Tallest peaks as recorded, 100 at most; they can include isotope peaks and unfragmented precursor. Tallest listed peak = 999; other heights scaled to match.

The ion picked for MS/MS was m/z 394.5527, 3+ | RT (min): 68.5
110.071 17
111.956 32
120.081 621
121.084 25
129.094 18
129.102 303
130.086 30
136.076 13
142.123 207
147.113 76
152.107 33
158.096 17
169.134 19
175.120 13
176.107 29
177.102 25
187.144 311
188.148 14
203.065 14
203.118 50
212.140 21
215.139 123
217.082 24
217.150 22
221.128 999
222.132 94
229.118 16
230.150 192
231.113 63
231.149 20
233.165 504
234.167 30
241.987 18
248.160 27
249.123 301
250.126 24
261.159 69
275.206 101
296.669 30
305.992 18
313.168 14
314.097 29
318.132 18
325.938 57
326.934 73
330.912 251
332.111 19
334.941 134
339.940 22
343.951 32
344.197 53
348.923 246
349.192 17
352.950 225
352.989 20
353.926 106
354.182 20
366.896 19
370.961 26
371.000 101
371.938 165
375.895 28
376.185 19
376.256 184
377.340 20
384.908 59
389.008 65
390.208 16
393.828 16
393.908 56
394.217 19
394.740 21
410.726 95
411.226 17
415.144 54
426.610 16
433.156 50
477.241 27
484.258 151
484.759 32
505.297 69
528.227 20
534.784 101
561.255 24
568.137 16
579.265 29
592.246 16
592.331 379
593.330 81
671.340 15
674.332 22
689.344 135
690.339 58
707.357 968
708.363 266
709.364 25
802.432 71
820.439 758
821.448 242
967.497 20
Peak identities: int(TF-CO) at 221.128, y6 at 707.357, y7 at 820.439, imm. F at 120.081, int(FI-CO) at 233.165, y5 at 592.331, a2 at 187.144, y1-H2O at 129.102, int(TF) at 249.123, y6 13C at 708.363, y7 13C at 821.448, int(TK) at 230.150, y3 at 376.256, y8 2+ at 484.258, y6-H2O at 689.344, b2 at 215.139, y9 2+ at 534.784, y2 at 275.206, y7 2+ at 410.726, int(TF-CO) 13C at 222.132, y5 13C at 593.330, y1 at 147.113, y7-H2O at 802.432, y4 at 505.297, int(FI) at 261.159, int(TF-H2O) at 231.113, b3-H2O at 344.197, int(DSET) at 433.156, y8 2+ 13C at 484.759, y1-NH3 at 130.086, y5 2+ at 296.669, int(FI-CO) 13C at 234.167, int(DSE-H2O) at 314.097, imm. F 13C at 121.084, y6 13C2 at 709.364, int(SE) at 217.082, int(TF) 13C at 250.126, int(TK-H2O) at 212.140, y6 2+ at 354.182, int(FID) at 376.185, int(DSE) at 332.111, int(SET) at 318.132, y7 2+ 13C at 411.226, int(ID) at 229.118, a2 13C at 188.148, int(DS) at 203.065
Leading candidate: ITFIDSETKK (confidence 99%)
Modified residues: none
Precursor mass error: +2.0 ppm
Matched intensity: 74%
Bonds covered: 9 of 9
Protein match: Serine/threonine-protein kinase 35 (STK35, Q8TDR2)
Order not shown by the fragments: none

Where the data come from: Source species: Homo sapiens. Proteins were proteolysed with trypsin. Fragmentation method: HCD.